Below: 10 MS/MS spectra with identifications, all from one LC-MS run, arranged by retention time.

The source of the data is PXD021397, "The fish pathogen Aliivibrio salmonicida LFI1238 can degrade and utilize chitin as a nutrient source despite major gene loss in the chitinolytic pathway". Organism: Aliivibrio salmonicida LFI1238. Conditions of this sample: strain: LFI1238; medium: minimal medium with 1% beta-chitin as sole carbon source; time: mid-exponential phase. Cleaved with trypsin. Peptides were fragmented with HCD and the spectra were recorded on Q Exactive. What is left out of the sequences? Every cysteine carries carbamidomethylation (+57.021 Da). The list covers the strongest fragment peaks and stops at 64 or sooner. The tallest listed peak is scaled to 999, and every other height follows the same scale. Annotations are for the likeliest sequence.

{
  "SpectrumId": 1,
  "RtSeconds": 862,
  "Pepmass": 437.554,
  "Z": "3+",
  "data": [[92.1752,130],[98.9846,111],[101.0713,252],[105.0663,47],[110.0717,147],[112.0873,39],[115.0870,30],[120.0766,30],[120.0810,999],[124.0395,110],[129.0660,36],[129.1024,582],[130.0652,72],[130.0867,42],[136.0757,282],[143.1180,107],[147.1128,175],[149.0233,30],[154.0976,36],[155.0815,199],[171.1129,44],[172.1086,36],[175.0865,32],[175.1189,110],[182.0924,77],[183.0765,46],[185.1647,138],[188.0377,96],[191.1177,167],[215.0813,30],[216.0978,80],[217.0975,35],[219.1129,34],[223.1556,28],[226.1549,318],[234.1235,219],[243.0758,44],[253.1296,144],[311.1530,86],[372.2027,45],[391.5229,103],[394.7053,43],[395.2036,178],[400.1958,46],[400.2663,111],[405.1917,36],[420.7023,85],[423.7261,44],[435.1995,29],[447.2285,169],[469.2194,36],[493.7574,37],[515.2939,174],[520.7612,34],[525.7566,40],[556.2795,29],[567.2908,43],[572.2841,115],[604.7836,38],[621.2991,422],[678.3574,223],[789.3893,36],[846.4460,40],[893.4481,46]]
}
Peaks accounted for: y1+ +K = 147.1128; y3+ +RP = 400.2663; y4+ +D = 515.2939; y5+ +Y = 678.3574; y7+ +SQ = 893.4481; y7++ = 447.2285; y8++ +F = 520.7612; y9++ +A = 556.2795; y1-H2O+ = 129.1024; y1-NH3+ = 130.0867; y2-H2O+ = 226.1549; y6-NH3+ = 789.3893; y6-H2O++ = 394.7053; b2-H2O+ = 182.0924; b2-NH3+ = 183.0765; b3-H2O+ = 253.1296; b4-H2O+ = 400.1958; a1+ = 101.0713; a2+ = 172.1086; internal-AF-CO = 191.1177; internal-SQ = 216.0978; internal-AF = 219.1129; internal-YDR = 435.1995; imm R-NH3 = 112.0873; imm F = 120.0810; imm Y = 136.0757
Rank 1: QAAFSQYDRPK 0.99
Elemental formula: C58H87N17O18 | Explained intensity: 57% | Backbone bonds with an ion: 7 of 10

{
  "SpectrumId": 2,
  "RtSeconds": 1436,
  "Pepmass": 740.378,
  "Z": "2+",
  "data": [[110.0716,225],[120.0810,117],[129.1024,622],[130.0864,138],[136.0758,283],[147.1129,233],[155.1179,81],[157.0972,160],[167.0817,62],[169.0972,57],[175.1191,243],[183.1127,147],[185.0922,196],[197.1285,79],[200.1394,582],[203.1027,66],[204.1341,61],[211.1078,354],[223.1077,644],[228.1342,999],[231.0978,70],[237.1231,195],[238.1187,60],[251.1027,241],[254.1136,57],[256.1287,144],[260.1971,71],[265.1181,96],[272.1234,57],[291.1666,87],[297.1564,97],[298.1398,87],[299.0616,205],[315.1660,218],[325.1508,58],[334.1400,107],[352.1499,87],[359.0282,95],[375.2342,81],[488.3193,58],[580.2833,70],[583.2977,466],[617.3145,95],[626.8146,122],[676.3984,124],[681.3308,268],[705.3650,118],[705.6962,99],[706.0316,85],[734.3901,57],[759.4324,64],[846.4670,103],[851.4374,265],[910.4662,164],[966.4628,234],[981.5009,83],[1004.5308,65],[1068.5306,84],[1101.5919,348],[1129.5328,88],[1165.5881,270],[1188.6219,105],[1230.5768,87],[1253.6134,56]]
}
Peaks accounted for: y1+ +R = 175.1191; y3+ +SI = 375.2342; y4+ +L = 488.3193; y6+ +ST = 676.3984; y8+ +SM[+15.9949] = 910.4662; y9+ +A = 981.5009; y10+ +S = 1068.5306; y11+ +P = 1165.5881; y11++ = 583.2977; y12++ +S = 626.8146; b2+ +NL = 228.1342; b3+ +S = 315.1660; y7-CH4SO+ = 759.4324; y8-CH4SO+ = 846.4670; y10-CH4SO+ = 1004.5308; y11-CH4SO+ = 1101.5919; y12-CH4SO+ = 1188.6219; b2-NH3+ = 211.1078; b3-H2O+ = 297.1564; b3-NH3+ = 298.1398; a2+ = 200.1394; internal-PSA-H2O = 238.1187; internal-SPS-H2O = 254.1136; internal-PSA = 256.1287; internal-SPS = 272.1234
Rank 1: NLSPSASM[+15.9949]STLSIR 0.99
Elemental formula: C60H106N18O23S | Explained intensity: 46% | Backbone bonds with an ion: 9 of 13

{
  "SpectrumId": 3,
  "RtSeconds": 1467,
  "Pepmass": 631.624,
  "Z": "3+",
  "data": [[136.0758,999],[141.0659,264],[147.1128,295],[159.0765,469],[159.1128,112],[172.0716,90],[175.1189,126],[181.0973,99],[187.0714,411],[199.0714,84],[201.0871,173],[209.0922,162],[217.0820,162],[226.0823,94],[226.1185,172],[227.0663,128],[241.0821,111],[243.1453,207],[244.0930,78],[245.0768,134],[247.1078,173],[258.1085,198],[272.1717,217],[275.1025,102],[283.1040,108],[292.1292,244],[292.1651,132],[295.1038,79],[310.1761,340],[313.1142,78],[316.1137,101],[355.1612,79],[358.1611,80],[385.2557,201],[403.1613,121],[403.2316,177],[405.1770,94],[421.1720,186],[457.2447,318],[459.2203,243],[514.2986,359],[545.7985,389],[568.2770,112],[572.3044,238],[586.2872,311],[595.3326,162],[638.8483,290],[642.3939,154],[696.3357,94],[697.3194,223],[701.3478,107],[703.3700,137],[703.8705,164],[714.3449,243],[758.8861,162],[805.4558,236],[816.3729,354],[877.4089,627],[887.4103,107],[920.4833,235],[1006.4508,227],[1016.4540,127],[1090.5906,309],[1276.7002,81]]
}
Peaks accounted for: y1+ +K = 147.1128; y2+ +Y = 310.1761; y3+ +F = 457.2447; y4+ +E = 586.2872; y5+ +Q = 714.3449; y6+ +Y = 877.4089; y7+ +E = 1006.4508; b2+ +NK = 243.1453; b4+ +SE = 459.2203; b5+ +I = 572.3044; b6+ +E = 701.3478; b7+ +D = 816.3729; b8+ +A = 887.4103; b9+ +E = 1016.4540; y2-H2O+ = 292.1651; y4-H2O+ = 568.2770; y5-H2O+ = 696.3357; y5-NH3+ = 697.3194; b2-NH3+ = 226.1185; internal-SE-H2O = 199.0714; internal-AE = 201.0871; internal-SE = 217.0820; internal-ED-H2O = 227.0663; internal-ED = 245.0768; internal-QE = 258.1085; internal-YQ = 292.1292; internal-EDA = 316.1137; internal-IED = 358.1611; internal-EYQ-H2O = 403.1613; internal-QEF = 405.1770; internal-EYQ = 421.1720; imm Y = 136.0758
Rank 1: NKSEIEDAEYQEFYK 0.99
Elemental formula: C84H121N19O31 | Explained intensity: 55% | Backbone bonds with an ion: 12 of 14
Probable second peptide in the scan: GEGNQESVGLDYKELPR (3+, m/z 630.98): y1+ = 175.1189; b2+ = 187.0714; b3+ = 244.0930; y2+ = 272.1717; y3+ = 385.2557; y4+ = 514.2986; y5+ = 642.3939; y6+ = 805.4558; y7+ = 920.4833; y9+ = 1090.5906

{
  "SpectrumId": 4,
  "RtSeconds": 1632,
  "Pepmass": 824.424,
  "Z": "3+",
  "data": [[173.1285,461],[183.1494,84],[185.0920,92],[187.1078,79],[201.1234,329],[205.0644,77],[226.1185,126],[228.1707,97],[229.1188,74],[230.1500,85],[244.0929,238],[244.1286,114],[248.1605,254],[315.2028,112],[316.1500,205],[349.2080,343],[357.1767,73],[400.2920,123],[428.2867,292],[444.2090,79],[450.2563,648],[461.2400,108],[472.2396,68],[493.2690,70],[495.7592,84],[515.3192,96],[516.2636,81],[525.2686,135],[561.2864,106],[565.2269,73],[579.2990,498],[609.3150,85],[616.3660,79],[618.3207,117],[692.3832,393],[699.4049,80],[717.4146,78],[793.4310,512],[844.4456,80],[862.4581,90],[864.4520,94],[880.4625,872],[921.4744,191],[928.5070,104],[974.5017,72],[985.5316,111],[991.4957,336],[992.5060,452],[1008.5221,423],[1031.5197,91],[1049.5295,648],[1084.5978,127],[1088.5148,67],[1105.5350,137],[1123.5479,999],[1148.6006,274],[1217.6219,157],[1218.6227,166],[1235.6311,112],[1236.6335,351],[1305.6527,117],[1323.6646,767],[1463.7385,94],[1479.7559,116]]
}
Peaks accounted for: y2+ +TK = 248.1605; y3+ +T = 349.2080; y4+ +T = 450.2563; y5+ +E = 579.2990; y6+ +L = 692.3832; y7+ +T = 793.4310; y8+ +S = 880.4625; y9+ +Q = 1008.5221; y10+ +D = 1123.5479; y11+ +L = 1236.6335; y12+ +S = 1323.6646; y14+ +GV = 1479.7559; b2+ +KV = 228.1707; b3+ +S = 315.2028; b4+ +I = 428.2867; b5+ +S = 515.3192; b6+ +T = 616.3660; b7+ +T = 717.4146; b8+ +M[+15.9949] = 864.4520; b9+ +G = 921.4744; b9++ = 461.2400; b10+ +A = 992.5060; b11+ +G = 1049.5295; b11++ = 525.2686; b12+ +V = 1148.6006; b13+ +S = 1235.6311; b13++ = 618.3207; b15+ +LD = 1463.7385; y2-H2O+ = 230.1500; y5-H2O+ = 561.2864; y8-H2O+ = 862.4581; y9-NH3+ = 991.4957; y9-H2O++ = 495.7592; y10-H2O+ = 1105.5350; y12-H2O+ = 1305.6527; b7-H2O+ = 699.4049; b10-CH4SO+ = 928.5070; b10-H2O+ = 974.5017; b11-CH4SO+ = 985.5316; b11-H2O+ = 1031.5197; b11-H2O++ = 516.2636; b12-CH4SO+ = 1084.5978; b13-H2O+ = 1217.6219; b13-H2O++ = 609.3150; a4+ = 400.2920; internal-SI-CO = 173.1285; internal-VS = 187.1078; internal-SI = 201.1234; internal-M[+15.9949]G = 205.0644; internal-GVS-H2O = 226.1185; internal-LD = 229.1188; internal-DQ = 244.0929; internal-GVS = 244.1286; internal-SLD = 316.1500; internal-LDQ = 357.1767; internal-SLDQ = 444.2090; b13-H2O+ M+1 = 1218.6227
Rank 1: KVSISTTM[+15.9949]GAGVSLDQSTLETTTK 0.99
Elemental formula: C102H179N27O41S | Explained intensity: 96% | Backbone bonds with an ion: 21 of 23

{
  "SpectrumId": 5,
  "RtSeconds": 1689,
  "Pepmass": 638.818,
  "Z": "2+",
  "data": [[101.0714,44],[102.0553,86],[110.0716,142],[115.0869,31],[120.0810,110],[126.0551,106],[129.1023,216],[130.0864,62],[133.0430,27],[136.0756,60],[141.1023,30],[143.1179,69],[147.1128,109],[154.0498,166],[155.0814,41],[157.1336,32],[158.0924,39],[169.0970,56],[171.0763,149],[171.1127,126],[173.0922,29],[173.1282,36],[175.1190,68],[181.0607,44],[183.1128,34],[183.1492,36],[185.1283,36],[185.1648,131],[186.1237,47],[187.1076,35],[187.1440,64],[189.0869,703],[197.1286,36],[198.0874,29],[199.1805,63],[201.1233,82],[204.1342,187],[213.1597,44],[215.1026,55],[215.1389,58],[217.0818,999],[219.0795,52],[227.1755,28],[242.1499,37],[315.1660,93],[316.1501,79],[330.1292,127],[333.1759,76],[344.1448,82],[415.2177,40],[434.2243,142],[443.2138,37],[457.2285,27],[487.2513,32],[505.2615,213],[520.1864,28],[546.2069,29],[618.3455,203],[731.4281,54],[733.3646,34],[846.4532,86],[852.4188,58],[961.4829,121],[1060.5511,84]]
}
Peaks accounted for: y1+ +K = 147.1128; y2+ +G = 204.1342; y3+ +E = 333.1759; y4+ +T = 434.2243; y5+ +A = 505.2615; y6+ +I = 618.3455; y7+ +I = 731.4281; y8+ +D = 846.4532; y9+ +D = 961.4829; y10+ +V = 1060.5511; b2+ +SE = 217.0818; b3+ +V = 316.1501; b5+ +DD = 546.2069; y1-H2O+ = 129.1023; y1-NH3+ = 130.0864; y2-H2O+ = 186.1237; y2-NH3+ = 187.1076; y3-H2O+ = 315.1660; y5-H2O+ = 487.2513; y8-NH3++ = 415.2177; a2+ = 189.0869; internal-AT-H2O = 155.0814; internal-IA-CO = 157.1336; internal-AT = 173.0922; internal-IA = 185.1283; internal-II-CO = 199.1805; internal-VD = 215.1026; internal-II = 227.1755; internal-VDD = 330.1292; internal-EVD = 344.1448; internal-VDDI = 443.2138; internal-DDII = 457.2285; imm E = 102.0553
Rank 1: SEVDDIIATEGK 0.99
Elemental formula: C53H89N13O23 | Explained intensity: 68% | Backbone bonds with an ion: 10 of 11

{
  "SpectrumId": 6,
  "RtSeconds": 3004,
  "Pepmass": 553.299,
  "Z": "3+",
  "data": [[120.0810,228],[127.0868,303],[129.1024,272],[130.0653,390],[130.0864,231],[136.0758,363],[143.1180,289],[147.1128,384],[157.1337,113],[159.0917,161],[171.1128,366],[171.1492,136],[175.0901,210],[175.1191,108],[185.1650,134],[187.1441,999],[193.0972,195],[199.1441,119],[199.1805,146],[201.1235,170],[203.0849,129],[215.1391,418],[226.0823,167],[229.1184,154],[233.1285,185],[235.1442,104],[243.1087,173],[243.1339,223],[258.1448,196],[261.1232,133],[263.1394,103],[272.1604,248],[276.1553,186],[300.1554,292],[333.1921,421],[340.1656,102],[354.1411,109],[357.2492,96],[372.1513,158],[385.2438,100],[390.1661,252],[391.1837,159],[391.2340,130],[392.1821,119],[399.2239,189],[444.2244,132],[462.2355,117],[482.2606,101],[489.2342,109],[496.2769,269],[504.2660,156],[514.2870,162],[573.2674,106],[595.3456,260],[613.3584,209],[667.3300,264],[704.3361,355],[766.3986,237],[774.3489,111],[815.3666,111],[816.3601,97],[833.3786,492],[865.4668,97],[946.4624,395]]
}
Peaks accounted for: y1+ +K = 147.1128; y2+ +W = 333.1921; y3+ +E = 462.2355; y5+ +NQ = 704.3361; y6+ +E = 833.3786; y7+ +L = 946.4624; b2+ +TL = 215.1391; b3+ +G = 272.1604; b4+ +L = 385.2438; b5+ +E = 514.2870; b6+ +V = 613.3584; y1-H2O+ = 129.1024; y1-NH3+ = 130.0864; y3-H2O+ = 444.2244; y4-NH3+ = 573.2674; y6-H2O+ = 815.3666; y6-NH3+ = 816.3601; b5-H2O+ = 496.2769; b6-H2O+ = 595.3456; a2+ = 187.1441; a4+ = 357.2492; internal-LG-CO = 143.1180; internal-LG = 171.1128; internal-VV-CO = 171.1492; internal-VV = 199.1441; internal-EV-CO = 201.1235; internal-EV = 229.1184; internal-NQ = 243.1087; internal-LE = 243.1339; internal-GLE = 300.1554; internal-ENQ-H2O = 354.1411; internal-ENQ = 372.1513; internal-GLEV = 399.2239; imm W = 159.0917
Rank 1: TLGLEVVLENQEWK 0.99
Elemental formula: C75H120N18O24 | Explained intensity: 62% | Backbone bonds with an ion: 11 of 13

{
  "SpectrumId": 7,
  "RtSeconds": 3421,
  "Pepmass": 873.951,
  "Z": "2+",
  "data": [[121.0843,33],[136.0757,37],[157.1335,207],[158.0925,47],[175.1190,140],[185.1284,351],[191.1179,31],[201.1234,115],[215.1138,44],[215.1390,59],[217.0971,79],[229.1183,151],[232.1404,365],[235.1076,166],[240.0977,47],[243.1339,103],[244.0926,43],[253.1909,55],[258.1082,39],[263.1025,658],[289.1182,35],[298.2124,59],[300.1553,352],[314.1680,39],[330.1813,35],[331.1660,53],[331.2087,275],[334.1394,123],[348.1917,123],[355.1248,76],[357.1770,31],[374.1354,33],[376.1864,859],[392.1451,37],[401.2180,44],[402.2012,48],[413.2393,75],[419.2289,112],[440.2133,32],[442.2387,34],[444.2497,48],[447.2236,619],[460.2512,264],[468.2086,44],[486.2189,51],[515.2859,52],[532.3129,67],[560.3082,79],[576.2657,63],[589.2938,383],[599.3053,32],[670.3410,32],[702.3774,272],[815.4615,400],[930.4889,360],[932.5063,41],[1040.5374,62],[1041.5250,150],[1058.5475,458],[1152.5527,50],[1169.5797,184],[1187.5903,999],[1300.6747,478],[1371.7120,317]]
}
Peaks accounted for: y1+ +R = 175.1190; y2+ +G = 232.1404; y3+ +V = 331.2087; y4+ +E = 460.2512; y5+ +E = 589.2938; y6+ +I = 702.3774; y7+ +L = 815.4615; y8+ +D = 930.4889; y9+ +Q = 1058.5475; y10+ +E = 1187.5903; y11+ +I = 1300.6747; y12+ +A = 1371.7120; b2+ +FD = 263.1025; b3+ +I = 376.1864; b4+ +A = 447.2236; b5+ +I = 560.3082; y1-NH3+ = 158.0925; y2-NH3+ = 215.1138; y4-H2O+ = 442.2387; y9-H2O+ = 1040.5374; y9-NH3+ = 1041.5250; y10-H2O+ = 1169.5797; a2+ = 235.1076; a3+ = 348.1917; a4+ = 419.2289; a5+ = 532.3129; internal-IA-CO = 157.1335; internal-IA = 185.1284; internal-DI-CO = 201.1234; internal-IE-CO = 215.1390; internal-DI = 229.1183; internal-EQ-H2O = 240.0977; internal-IE = 243.1339; internal-QD = 244.0926; internal-EQ = 258.1082; internal-IAI = 298.2124; internal-DIA = 300.1553; internal-QDL = 357.1770; internal-DIAI = 413.2393; internal-IEQD = 486.2189
Rank 1: FDIAIEQDLIEEVGR 0.99
Elemental formula: C77H123N19O27 | Explained intensity: 89% | Backbone bonds with an ion: 13 of 14

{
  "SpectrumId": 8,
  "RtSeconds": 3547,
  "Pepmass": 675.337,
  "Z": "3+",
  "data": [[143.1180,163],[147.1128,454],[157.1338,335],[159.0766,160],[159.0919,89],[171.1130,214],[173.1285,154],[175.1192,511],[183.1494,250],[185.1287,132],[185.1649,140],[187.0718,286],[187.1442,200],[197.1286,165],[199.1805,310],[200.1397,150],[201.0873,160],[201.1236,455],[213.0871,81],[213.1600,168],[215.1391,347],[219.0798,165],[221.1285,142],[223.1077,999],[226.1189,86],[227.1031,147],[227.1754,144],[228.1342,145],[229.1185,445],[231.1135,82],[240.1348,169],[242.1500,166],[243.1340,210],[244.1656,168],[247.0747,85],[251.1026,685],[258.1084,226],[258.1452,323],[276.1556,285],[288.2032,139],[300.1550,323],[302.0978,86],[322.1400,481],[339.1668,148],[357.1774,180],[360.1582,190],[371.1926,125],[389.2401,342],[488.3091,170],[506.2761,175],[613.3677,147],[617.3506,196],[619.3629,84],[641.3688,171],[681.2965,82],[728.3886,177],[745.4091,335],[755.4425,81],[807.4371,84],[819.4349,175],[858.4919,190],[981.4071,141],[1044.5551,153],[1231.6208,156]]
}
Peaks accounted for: y1+ +K = 147.1128; y2+ +E = 276.1556; y3+ +I = 389.2401; y4+ +V = 488.3091; y5+ +E = 617.3506; y6+ +Q = 745.4091; y7+ +L = 858.4919; y9+ +DA = 1044.5551; b2+ +SY = 251.1026; b3+ +A = 322.1400; b6+ +IDM = 681.2965; y2-H2O+ = 258.1452; y6-NH3+ = 728.3886; a2+ = 223.1077; internal-ADA = 258.1084; internal-AID = 300.1550; internal-DAD = 302.0978; internal-QEV-H2O = 339.1668; internal-QEV = 357.1774; internal-IDM = 360.1582; internal-LQE = 371.1926
Rank 1: SYAIDMLDADALQEVIEK 0.99
Elemental formula: C88H142N20O32S | Explained intensity: 44% | Backbone bonds with an ion: 11 of 17

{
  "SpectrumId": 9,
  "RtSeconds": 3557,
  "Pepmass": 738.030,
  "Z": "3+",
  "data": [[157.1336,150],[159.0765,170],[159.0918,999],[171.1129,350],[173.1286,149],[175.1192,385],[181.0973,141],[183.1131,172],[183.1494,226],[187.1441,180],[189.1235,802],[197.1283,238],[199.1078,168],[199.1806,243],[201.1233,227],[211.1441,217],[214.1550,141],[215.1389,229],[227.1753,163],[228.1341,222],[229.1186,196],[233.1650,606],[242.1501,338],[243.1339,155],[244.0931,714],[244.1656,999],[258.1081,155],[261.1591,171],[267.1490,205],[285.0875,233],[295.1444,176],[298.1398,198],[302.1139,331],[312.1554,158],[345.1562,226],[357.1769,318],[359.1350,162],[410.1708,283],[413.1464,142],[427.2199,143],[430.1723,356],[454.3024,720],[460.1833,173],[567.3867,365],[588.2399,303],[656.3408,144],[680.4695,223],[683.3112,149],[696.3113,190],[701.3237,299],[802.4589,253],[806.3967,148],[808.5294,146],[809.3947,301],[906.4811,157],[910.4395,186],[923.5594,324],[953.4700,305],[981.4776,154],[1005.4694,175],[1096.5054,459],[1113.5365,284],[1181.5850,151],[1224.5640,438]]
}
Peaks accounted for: y2+ +GI = 189.1235; b2+ +SA = 159.0765; b3+ +W = 345.1562; b4+ +D = 460.1833; b5+ +Q = 588.2399; b6+ +I = 701.3237; y2-H2O+ = 171.1129; b6-H2O+ = 683.3112; imm W = 159.0918
Rank 1: SAWDQIPAEFHNLTADQVGI 0.90
Elemental formula: C99H146N26O32 | Explained intensity: 19% | Backbone bonds with an ion: 6 of 19

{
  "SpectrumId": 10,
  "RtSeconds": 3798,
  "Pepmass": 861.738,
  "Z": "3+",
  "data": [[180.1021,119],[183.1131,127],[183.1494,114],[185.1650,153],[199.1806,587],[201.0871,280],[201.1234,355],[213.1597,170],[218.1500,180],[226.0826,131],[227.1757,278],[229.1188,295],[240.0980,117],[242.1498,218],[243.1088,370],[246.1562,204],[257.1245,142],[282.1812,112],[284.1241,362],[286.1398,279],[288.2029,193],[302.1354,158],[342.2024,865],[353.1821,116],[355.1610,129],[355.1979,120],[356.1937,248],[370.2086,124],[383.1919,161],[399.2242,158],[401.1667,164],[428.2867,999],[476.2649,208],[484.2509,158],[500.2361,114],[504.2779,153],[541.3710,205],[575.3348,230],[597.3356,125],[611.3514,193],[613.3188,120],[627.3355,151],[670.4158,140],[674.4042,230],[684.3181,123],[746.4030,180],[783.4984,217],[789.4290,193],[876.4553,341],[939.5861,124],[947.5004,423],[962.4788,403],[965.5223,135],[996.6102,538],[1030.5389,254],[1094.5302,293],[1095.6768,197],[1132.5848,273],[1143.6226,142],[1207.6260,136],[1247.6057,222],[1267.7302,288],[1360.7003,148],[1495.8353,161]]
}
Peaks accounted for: y2+ +AR = 246.1562; y4+ +MV = 476.2649; y5+ +V = 575.3348; y6+ +V = 674.4042; y7+ +D = 789.4290; y8+ +S = 876.4553; y9+ +A = 947.5004; y10+ +M[+15.9949] = 1094.5302; y11+ +I = 1207.6260; b2+ +AE = 201.0871; b3+ +T = 302.1354; y10-CH4SO+ = 1030.5389; y11-CH4SO+ = 1143.6226; b3-H2O+ = 284.1241; b4-H2O+ = 383.1919; b7-H2O+ = 684.3181; internal-DII = 342.2024
Rank 1: AETVATEEAMDDIIM[+15.9949]ASDVVMVAR 0.90
Elemental formula: C106H179N27O41S3 | Explained intensity: 31% | Backbone bonds with an ion: 11 of 23